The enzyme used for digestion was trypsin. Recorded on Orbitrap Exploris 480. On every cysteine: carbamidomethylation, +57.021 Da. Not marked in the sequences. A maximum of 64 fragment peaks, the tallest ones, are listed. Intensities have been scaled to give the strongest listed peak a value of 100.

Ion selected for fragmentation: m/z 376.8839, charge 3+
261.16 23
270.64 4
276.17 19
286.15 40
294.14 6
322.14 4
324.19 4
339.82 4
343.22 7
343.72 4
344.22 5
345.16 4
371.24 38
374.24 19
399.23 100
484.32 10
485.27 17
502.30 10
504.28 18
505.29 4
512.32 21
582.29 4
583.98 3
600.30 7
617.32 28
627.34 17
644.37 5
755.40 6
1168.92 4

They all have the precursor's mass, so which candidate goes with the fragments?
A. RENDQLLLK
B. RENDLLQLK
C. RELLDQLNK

It's C: RELLDQLNK. Matched b and y ion counts: 2 for A, 1 for B and 9 for C.

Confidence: very strong, 99%
What each peak is: 261.16 y2, 374.24 y3, 502.30 y4, 617.32 y5, 286.15 b2, 399.23 b3, 512.32 b4, 627.34 b5, 755.40 b6, 485.27 y4-NH3, 600.30 y5-NH3, 371.24 a3, 484.32 a4